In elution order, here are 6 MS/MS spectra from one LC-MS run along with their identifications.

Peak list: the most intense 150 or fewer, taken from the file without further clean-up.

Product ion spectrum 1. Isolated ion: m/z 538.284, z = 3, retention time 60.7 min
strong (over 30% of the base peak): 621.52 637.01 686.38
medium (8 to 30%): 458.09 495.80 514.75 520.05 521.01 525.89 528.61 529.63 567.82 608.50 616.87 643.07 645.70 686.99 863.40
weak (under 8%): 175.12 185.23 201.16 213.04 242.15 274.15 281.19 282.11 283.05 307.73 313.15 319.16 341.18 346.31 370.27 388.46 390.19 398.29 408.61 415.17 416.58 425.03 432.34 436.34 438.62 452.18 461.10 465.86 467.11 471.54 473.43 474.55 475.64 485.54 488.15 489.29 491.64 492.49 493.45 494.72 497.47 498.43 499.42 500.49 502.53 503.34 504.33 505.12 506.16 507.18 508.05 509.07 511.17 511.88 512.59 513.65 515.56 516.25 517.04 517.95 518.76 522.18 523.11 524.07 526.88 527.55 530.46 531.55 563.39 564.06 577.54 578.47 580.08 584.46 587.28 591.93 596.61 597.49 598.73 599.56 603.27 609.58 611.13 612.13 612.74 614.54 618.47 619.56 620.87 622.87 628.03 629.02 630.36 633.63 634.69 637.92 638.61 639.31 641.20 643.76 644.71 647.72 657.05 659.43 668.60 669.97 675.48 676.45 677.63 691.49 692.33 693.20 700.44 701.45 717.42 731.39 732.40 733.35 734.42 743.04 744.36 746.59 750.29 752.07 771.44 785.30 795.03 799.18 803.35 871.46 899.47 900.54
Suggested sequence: AGIVGGSTVKESHAGSR
Estimated probability: 99%
Calculated monoisotopic mass: 1611.8329 Da
Assignments:
y13(2+)	637.01
y14(2+)	686.38
y14(3+)	458.09
b8	643.07
y12(2+)	608.50
y15(3+)	495.80
y16(3+)	514.75

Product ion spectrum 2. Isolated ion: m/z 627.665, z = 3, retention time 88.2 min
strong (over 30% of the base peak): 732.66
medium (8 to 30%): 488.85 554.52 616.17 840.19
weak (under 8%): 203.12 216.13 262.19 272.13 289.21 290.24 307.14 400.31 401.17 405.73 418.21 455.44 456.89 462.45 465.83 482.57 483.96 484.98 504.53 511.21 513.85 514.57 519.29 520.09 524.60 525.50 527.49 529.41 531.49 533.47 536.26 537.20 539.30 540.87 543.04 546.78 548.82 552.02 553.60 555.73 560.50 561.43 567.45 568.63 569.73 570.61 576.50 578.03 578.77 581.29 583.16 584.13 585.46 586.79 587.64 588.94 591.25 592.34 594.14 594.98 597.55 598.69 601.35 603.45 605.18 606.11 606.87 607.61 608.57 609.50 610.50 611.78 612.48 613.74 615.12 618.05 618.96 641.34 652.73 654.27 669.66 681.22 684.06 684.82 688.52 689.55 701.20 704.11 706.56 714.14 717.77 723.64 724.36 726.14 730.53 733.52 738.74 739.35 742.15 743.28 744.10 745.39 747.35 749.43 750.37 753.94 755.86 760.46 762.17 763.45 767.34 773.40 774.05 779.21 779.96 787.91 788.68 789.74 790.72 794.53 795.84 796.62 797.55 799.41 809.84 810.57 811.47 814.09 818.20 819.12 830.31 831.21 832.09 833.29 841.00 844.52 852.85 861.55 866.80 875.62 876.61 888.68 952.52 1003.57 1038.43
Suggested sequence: MASQPTNNARPPTVQIR
Estimated probability: 99%
Calculated monoisotopic mass: 1879.9687 Da
Assignments:
y13(2+)	732.66
y15(2+)	840.19
y15-18(3+)	554.52
b6 or y5	616.17
y13(3+)	488.85
y16(2+)	875.62
y14(2+)	796.62
b4	418.21
y9(2+)	519.29
y7	810.57
y7 M+1	811.47

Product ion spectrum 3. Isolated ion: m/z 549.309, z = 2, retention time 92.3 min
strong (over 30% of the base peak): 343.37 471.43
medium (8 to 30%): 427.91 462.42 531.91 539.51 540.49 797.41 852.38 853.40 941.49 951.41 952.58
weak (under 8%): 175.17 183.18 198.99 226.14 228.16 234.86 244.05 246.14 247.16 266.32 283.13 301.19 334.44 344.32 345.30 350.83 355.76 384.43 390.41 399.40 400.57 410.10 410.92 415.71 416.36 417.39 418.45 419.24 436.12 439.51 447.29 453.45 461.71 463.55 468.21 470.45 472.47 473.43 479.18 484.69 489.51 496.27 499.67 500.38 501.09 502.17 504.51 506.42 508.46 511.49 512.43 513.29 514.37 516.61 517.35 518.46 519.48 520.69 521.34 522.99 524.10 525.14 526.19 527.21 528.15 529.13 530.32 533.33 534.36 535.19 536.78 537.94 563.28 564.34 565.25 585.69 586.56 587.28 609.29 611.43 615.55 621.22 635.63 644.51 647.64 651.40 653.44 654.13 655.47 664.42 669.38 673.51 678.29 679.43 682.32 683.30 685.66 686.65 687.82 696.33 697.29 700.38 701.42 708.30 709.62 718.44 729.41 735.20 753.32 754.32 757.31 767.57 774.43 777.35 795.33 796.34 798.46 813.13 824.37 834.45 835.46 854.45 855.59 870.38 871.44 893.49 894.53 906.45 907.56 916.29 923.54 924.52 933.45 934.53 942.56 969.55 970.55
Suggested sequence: GVSGPHFAVVK
Estimated probability: 99%
Calculated monoisotopic mass: 1096.6029 Da
Assignments:
y9(2+)	471.43
parent-18(2+)	540.49
b10	951.41
y8(2+)	427.91
y9	941.49
b9	852.38
y7	797.41
y9-18(2+)	462.42
b10 M+1	952.58
b9 M+1	853.40
y9 M+1	942.56
y6(2+)	350.83
y5	563.28
y4	416.36
y7 M+1	798.46
b7	682.32
y2	246.14
b8	753.32
y6	700.38
b6	535.19
b6-18	517.35
y5 M+1	564.34
y6 M+1	701.42
b8 M+1	754.32
y4 M+1	417.39
b6-18 M+1	518.46
b7 M+1	683.30

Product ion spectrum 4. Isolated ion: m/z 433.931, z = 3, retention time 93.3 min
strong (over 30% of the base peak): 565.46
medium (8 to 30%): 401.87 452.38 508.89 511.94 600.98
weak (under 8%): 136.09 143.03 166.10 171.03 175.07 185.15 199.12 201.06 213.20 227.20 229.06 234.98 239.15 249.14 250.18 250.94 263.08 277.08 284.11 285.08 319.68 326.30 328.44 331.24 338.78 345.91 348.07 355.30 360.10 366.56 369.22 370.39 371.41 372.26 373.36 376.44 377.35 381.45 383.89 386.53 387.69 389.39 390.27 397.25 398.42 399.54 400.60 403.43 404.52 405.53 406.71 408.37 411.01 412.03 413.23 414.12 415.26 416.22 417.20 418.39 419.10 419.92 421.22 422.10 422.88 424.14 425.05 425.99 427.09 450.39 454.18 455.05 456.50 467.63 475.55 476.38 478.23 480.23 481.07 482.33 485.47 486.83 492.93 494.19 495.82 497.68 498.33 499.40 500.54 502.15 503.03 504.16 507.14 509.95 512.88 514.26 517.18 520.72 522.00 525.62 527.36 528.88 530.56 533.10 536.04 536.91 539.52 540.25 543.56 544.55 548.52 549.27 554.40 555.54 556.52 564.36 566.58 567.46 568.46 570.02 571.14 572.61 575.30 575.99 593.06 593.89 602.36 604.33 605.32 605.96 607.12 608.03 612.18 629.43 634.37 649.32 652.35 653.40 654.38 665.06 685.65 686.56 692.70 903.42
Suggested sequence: VALITGGASGIGKR
Estimated probability: 90%
Calculated monoisotopic mass: 1298.7670 Da
Assignments:
y12(2+)	565.46
y10(2+)	452.38
y11(2+)	508.89
y13(2+)	600.98
y9(2+)	401.87
b2	171.03
b3	284.11
b4	397.25
a4	369.22
a2	143.03
b12(2+)	499.40

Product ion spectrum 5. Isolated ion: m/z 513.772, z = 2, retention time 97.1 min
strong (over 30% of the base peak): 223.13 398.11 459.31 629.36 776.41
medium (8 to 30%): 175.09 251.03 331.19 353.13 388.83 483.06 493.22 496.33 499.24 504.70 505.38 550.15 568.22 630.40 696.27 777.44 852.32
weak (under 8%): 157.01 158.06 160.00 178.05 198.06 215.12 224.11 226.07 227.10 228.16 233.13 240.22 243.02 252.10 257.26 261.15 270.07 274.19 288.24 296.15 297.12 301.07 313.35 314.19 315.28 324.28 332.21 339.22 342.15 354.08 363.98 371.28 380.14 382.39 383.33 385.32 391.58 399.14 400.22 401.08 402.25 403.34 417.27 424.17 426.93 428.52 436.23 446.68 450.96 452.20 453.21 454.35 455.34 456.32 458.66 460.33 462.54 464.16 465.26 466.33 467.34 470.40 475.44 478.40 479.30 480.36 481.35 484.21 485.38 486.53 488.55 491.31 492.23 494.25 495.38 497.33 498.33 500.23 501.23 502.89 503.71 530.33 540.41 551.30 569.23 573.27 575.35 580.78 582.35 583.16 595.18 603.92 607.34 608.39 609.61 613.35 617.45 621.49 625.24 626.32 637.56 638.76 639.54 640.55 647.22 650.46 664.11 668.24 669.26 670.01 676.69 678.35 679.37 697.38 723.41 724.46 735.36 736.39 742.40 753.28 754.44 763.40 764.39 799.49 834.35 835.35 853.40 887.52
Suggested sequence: SYFLGGAGVR
Estimated probability: 99%
Calculated monoisotopic mass: 1025.5294 Da
Assignments:
y8	776.41
b3	398.11
y7	629.36
a2	223.13
y5	459.31
y8(2+)	388.83
b2	251.03
y8 M+1	777.44
y3	331.19
parent-18(2+)	504.70
b5	568.22
b4-18	493.22
b7	696.27
y1	175.09
y6-17	499.24
y7 M+1	630.40
b9	852.32
b5-18	550.15
y4	402.25
y3-17	314.19
b7-18	678.35
b3 M+1	399.14
y5 M+1	460.33
b6	625.24
y2	274.19
b6-18	607.34
b9-18	834.35
b8	753.28
b2-18	233.13
b5 M+1	569.23
b8-18	735.36
b9 M+1	853.40
b3-18	380.14
b7 M+1	697.38
b6-18 M+1	608.39
b5-18 M+1	551.30
y6-17 M+1	500.23
b7-18 M+1	679.37
b6 M+1	626.32
b9-18 M+1	835.35
b8-18 M+1	736.39
b8 M+1	754.44
y4 M+1	403.34

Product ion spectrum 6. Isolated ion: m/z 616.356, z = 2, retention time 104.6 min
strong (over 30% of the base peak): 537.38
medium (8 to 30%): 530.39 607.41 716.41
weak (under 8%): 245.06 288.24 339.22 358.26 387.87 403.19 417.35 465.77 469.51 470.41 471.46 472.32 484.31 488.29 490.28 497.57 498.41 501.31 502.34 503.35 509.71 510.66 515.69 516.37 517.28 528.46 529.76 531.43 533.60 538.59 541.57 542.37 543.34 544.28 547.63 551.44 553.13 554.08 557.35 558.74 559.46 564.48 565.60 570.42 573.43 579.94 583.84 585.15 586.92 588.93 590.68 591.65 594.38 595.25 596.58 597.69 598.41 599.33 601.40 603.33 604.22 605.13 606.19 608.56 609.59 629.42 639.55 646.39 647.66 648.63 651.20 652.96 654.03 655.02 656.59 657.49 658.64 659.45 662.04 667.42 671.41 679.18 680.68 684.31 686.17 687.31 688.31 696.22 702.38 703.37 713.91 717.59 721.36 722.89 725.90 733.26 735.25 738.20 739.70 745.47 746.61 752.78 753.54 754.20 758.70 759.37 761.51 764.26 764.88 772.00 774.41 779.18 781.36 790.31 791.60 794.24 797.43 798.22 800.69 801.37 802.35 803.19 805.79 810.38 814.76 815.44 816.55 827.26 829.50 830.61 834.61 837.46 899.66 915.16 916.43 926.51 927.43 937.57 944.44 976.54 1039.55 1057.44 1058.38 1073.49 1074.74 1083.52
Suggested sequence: GTPFISVIELR
Estimated probability: 99%
Calculated monoisotopic mass: 1230.6972 Da
Assignments:
y9(2+)	537.38
parent-18(2+)	607.41
y6	716.41
y4	530.39
b5	516.37
y3	417.35
b7-18	684.31
y7	829.50
b8-18	797.43
b6	603.33
b7	702.38
y2	288.24
y6 M+1	717.59
y9	1073.49
b9	944.44
b8	815.44
b6 M+1	604.22
y7 M+1	830.61
b5 M+1	517.28
b8 M+1	816.55
b7 M+1	703.37
y4 M+1	531.43

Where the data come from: Material from Lathyrus oleraceus was analysed. The study compares root proteome responses of a highly symbiotically responsive pea genotype (k-8274) and a low-responsive genotype (k-3358) grown in non-sterile soil. Plants were left uninoculated, given mineral nitrogen, inoculated with rhizobia, or co-inoculated with rhizobia and arbuscular mycorrhizal fungi, and roots were harvested after four weeks. This deposit holds only a subset of runs (control and rhizobia plus AMF). Sample conditions: strain: k-3358 (low responsive); material: root; treatment: Rhizobium leguminosarum bv. viciae RCAM 1026 + arbuscular mycorrhizal fungi; time: 4 weeks growth; medium: non-sterile soil. Proteins were cut into peptides with trypsin. Spectra were acquired by CID fragmentation; the instrument was LTQ Orbitrap. MS2 resolution: low (0.5 m/z tolerance).